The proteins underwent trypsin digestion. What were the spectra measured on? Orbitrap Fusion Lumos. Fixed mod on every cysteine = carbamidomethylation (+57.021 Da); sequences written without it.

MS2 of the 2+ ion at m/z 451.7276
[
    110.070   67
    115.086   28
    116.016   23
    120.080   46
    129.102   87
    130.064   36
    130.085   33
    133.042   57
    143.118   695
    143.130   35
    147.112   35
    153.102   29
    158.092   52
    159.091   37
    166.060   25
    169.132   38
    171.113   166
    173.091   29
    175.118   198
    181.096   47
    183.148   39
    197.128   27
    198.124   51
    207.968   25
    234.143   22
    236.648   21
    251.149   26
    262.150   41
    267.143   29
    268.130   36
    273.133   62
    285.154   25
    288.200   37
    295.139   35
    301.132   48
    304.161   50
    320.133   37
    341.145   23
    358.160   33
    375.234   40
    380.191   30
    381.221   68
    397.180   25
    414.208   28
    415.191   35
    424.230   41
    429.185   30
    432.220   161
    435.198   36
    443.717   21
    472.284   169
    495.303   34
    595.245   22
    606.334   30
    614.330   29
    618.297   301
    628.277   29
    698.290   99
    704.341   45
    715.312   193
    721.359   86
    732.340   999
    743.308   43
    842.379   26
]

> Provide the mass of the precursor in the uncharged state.
901.441 Da, the result of (m/z minus 1.00728) times 2.

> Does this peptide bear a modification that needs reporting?
No, nothing to report.

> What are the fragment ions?
y1+ +R: 175.118
y2+ +E: 304.161
y3+ +Q: 432.220
y4+ +W: 618.297
y5+ +N: 732.340
b2+ +AV: 171.113
b3+ +N: 285.154
y1-NH3+: 158.092
y3-H2O+: 414.208
y3-NH3+: 415.191
y5-NH3+: 715.312
y5-NH3++: 358.160
b2-H2O+: 153.102
b3-H2O+: 267.143
b3-NH3+: 268.130
a2+: 143.118
internal NWQ: 429.185
imm. W: 159.091

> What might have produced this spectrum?
AVNWQER
Chance of being right: 0.99

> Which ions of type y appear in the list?
y1, y2, y3, y4 and y5.

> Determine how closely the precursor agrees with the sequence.
Theory gives m/z 451.7276; the error is then 0.0 ppm.